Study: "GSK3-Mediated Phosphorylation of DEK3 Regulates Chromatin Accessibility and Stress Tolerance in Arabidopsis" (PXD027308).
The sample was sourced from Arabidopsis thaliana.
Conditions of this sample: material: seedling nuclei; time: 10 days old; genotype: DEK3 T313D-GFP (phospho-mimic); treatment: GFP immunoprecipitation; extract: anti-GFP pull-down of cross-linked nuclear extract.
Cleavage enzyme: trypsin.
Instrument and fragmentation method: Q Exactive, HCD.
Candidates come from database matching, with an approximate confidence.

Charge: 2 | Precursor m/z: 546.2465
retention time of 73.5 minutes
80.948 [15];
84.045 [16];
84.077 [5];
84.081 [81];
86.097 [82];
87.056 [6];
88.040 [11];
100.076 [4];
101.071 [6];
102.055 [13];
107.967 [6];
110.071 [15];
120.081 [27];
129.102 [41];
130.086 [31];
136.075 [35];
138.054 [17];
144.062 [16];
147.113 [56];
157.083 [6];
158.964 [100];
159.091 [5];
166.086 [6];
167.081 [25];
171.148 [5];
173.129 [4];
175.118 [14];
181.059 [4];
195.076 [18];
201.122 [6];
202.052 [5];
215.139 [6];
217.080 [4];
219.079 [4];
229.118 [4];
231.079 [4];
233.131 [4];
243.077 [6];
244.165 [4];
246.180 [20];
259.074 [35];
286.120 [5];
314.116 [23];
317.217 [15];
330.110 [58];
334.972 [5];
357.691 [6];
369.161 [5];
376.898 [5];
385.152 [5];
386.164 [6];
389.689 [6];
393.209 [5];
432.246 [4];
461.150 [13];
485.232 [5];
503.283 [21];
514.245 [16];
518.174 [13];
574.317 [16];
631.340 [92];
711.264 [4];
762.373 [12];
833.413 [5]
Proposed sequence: (pyro)-QM(ox)AMGAADAVK
Probability: 98%
Elemental formula: C44H74N12O16S2
Precursor error: -0.2 ppm
Matched intensity: 52%
Backbone bonds with an ion: 9 of 10
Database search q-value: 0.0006
Stretches of unproven order: Q1-M2
Assigned peaks: 147.113 y1, 246.180 y2, 317.217 y3, 432.246 y4, 503.283 y5, 574.317 y6, 631.340 y7, 762.373 y8, 833.413 y9, 259.074 b2, 330.110 b3, 461.150 b4, 518.174 b5, 129.102 y1-H2O, 130.086 y1-NH3, 195.076 b2-CH4SO, 84.045 a1, 231.079 a2, 514.245 precursor-CH4SO²⁺, 84.081 immonium K-NH3, 88.040 immonium D, 101.071 immonium Q